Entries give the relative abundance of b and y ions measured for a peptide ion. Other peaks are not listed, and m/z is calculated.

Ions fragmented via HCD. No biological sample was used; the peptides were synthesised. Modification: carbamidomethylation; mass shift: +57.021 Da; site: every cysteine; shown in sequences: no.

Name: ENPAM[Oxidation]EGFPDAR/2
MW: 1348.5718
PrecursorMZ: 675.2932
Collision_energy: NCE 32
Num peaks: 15
175.1190 17 y1
244.0928 26 b2
246.1561 100 y2
341.1456 5 b3
361.1830 5 y3
458.2358 50 y4
469.7055 13 y8^2+
505.2240 7 y9^2+
553.7504 98 y10^2+
605.3042 11 y5
662.3256 47 y6
791.3682 47 y7
938.4036 38 y8
1009.4407 18 y9
1106.4935 17 y10

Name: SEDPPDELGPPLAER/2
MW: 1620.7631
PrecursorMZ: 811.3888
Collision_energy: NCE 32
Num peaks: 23
175.1190 6 y1
217.0819 5 b2
304.1616 2 y2
332.1089 7 b3
375.1987 3 y3
429.1616 2 b4
488.2827 1 y4
526.2144 1 b5
585.3355 3 y5
597.3117 7 y11^2+
645.8381 100 y12^2+
682.3882 21 y6
703.3515 1 y13^2+
739.4097 36 y7
770.2839 3 b7
852.4938 17 y8
883.3680 5 b8
940.3894 2 b9
981.5364 9 y9
1096.5634 7 y10
1193.6161 26 y11
1290.6688 6 y12
1405.6958 1 y13

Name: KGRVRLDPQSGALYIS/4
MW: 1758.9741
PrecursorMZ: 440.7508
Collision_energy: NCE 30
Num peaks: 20
106.0499 27 y1
186.1237 1 b2
219.1339 6 y2
275.8400 1 b7^3+
350.8771 1 b9^3+
379.8878 1 b10^3+
382.1973 1 y3
398.8949 3 b11^3+
413.2563 10 b7^2+
422.5739 4 b12^3+
460.2686 1 b13^3+
461.7827 1 b8^2+
525.8120 5 b9^2+
552.3177 3 b15^3+
569.3280 1 b10^2+
597.8387 8 b11^2+
633.3573 58 b12^2+
689.8993 100 b13^2+
771.4310 33 b14^2+
825.5054 8 b7